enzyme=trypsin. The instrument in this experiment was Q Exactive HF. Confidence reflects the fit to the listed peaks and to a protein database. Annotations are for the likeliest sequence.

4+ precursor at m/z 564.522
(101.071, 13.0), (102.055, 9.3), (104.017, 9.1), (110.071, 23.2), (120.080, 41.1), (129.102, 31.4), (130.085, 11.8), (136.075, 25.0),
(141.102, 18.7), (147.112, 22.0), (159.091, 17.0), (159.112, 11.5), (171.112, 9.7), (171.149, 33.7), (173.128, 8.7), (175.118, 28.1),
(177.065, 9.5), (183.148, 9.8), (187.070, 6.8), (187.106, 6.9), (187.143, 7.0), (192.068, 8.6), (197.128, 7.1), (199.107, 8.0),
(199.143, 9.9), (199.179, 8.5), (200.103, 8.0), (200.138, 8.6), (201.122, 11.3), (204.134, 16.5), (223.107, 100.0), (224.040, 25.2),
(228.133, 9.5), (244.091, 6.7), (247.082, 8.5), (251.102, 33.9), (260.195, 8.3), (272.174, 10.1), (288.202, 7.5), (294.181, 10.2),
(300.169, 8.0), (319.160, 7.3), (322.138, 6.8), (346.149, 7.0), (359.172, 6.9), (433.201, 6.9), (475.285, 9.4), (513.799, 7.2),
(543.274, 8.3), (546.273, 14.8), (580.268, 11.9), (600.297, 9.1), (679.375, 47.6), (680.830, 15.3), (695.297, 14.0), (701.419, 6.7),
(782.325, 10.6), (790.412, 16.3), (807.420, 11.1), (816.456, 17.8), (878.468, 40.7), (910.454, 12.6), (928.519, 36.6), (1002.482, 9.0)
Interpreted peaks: 147.112 y1; 204.134 y2; 319.160 y3; 433.201 y4; 580.268 y5; 695.297 y6; 782.325 y7; 300.169 b2; 1002.482 b8; 680.830 b11^2; 129.102 y1-H2O; 130.085 y1-NH3; 187.106 y2-NH3; 272.174 a2; 359.172 PFN internal; 101.071 immonium Q; 110.071 immonium H; 120.080 immonium F; 159.091 immonium W
Interpretation: LWQATHQHPFNLSDFNDGK (99%)
PTMs: none | Molecular formula: C102H143N29O30 | Calculated monoisotopic mass: 2254.0556 Da | Intensity explained: 28% | Bonds covered: 10 of 18 | Observed mass: 2254.059 Da | Order not fixed by the main ion series: L1-W2, Q3-H8, P9-N11